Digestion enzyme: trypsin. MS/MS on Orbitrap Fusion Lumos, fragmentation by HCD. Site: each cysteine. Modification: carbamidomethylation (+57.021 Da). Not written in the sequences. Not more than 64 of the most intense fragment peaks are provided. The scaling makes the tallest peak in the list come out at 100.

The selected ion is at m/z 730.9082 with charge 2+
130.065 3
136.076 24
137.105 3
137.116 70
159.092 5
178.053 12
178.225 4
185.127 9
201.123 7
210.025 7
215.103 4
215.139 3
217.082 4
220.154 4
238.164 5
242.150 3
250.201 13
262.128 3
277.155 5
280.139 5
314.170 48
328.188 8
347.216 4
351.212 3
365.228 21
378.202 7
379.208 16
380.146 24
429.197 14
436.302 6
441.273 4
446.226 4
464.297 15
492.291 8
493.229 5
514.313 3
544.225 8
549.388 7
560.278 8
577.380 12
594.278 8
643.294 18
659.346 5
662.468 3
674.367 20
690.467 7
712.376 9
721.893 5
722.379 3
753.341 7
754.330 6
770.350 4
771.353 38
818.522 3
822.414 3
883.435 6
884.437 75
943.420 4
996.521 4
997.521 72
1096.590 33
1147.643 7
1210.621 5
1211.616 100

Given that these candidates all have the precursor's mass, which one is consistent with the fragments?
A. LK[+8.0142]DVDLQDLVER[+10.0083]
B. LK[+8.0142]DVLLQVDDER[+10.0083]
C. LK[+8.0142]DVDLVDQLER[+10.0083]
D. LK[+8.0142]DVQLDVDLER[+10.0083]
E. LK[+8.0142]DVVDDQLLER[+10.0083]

Result: B, LK[+8.0142]DVLLQVDDER[+10.0083]. Matching the b and y ions to the spectrum gives 10 for A, 18 for B, 10 for C, 10 for D and 10 for E.

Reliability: firm
Marked peaks:
- 1211.62: y10
- 884.44: y7
- 997.52: y8
- 314.17: y2
- 771.35: y6
- 1096.59: y9
- 365.23: b3
- 674.37: y11 2+
- 643.29: y5
- 464.30: b4
- 429.20: y3
- 250.20: b2
- 577.38: b5
- 185.13: y1
- 544.23: y4
- 328.19: int(DVL)
- 1147.64: b10
- 753.34: y6-H2O
- 549.39: a5
- 690.47: b6
- 436.30: a4
- 754.33: y6-NH3
- 347.22: b3-H2O
- 215.10: int(DV)
- 441.27: int(DVLL)
- 351.21: int(K[+8.0142]DV)
- 818.52: b7
- 242.15: int(LQ)
- 662.47: a6